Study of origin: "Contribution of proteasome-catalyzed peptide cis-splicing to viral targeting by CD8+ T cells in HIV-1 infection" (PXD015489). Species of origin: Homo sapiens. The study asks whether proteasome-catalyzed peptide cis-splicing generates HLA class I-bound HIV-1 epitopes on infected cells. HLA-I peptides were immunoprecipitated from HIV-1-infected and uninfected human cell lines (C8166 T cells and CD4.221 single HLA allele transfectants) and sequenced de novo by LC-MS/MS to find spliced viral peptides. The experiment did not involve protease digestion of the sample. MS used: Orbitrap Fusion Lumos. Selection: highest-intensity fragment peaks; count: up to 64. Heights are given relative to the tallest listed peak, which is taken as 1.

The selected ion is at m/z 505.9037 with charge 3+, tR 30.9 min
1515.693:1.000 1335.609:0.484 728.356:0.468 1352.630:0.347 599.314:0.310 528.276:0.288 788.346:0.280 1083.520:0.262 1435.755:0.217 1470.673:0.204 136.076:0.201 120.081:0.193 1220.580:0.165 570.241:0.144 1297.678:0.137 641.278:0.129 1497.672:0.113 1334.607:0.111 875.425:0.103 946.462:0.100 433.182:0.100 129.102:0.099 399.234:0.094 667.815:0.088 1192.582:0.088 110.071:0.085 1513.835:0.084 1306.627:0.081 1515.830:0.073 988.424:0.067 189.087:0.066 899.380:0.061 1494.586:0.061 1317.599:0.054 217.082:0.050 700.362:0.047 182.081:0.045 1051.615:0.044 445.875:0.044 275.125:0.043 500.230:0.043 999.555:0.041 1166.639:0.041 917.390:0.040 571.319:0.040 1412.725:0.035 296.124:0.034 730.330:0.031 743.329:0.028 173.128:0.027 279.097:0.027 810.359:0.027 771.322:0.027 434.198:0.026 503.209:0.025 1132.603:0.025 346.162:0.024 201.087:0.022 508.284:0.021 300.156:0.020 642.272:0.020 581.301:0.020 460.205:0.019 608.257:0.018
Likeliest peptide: RELEAEFAHHNY, probability 99%
Elemental formula: C67H94N20O21; Precursor error: -0.6 ppm; Share of listed intensity explained: 64%; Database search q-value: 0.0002
Peak labels: 110.071 (immonium H), 120.081 (immonium F), 136.076 (immonium Y), 182.081 (y1), 201.087 (internal-EA), 275.125 (internal-HH), 279.097 (y2-NH3), 296.124 (y2), 346.162 (internal-AHH), 399.234 (b3), 433.182 (y3), 460.205 (internal-AHHN), 500.230 (p-NH3 3+), 528.276 (b4), 570.241 (y4), 571.319 (a5), 581.301 (b5-H2O), 599.314 (b5), 641.278 (y5), 667.815 (b11 2+), 700.362 (a6), 728.356 (b6), 771.322 (y6-NH3), 788.346 (y6), 875.425 (b7), 899.380 (y7-H2O), 917.390 (y7), 946.462 (b8), 988.424 (y8), 1083.520 (b9), 1192.582 (a10), 1220.580 (b10), 1317.599 (b11-NH3), 1515.693 (p)